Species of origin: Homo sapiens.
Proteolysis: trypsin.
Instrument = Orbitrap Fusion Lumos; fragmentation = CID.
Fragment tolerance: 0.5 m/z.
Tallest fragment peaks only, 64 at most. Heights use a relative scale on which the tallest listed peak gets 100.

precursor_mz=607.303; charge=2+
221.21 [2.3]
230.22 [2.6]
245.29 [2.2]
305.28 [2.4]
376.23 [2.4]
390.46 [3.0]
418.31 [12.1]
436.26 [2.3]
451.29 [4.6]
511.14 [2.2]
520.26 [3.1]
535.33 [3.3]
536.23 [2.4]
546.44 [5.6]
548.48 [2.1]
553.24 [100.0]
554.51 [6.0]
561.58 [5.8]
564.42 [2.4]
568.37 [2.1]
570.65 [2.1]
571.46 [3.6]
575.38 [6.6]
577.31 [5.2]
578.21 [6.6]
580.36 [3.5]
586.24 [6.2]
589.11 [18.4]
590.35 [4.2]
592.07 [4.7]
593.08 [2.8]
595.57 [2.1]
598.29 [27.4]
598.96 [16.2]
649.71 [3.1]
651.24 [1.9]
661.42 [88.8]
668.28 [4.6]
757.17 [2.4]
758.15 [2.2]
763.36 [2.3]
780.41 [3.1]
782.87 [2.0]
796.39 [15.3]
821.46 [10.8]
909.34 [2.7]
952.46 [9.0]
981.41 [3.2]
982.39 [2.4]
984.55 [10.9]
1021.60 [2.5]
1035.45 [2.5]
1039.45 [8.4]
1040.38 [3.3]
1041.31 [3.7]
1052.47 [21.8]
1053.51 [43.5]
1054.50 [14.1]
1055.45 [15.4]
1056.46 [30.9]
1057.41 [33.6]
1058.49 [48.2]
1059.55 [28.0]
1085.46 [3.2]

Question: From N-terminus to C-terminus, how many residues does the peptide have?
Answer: The peptide is 7 residues long.

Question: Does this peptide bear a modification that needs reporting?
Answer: Yes - a TMTpro tag on the N-terminus and carbamidomethylation on C4.

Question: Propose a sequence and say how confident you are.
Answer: [TMTpro]-LQDC[Carbamidomethyl]MSR (99%)

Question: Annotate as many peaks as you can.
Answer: 376.23 is y3-NH3, 418.31 is b1, 535.33 is y4-H2O, 546.44 is b2, 553.24 is y4, 598.29 is prec-H2O^2, 651.24 is y5-NH3, 661.42 is b3, 668.28 is y5, 796.39 is y6, 821.46 is b4, 952.46 is b5, 1021.60 is b6-H2O, 1039.45 is b6, 1040.38 is b6 iso1

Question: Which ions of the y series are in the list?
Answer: y4, y5 and y6.

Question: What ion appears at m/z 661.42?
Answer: What appears at m/z 661.42 is b3, namely the first 3 residues (LQD), charge 1+.

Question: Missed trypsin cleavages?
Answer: It has none.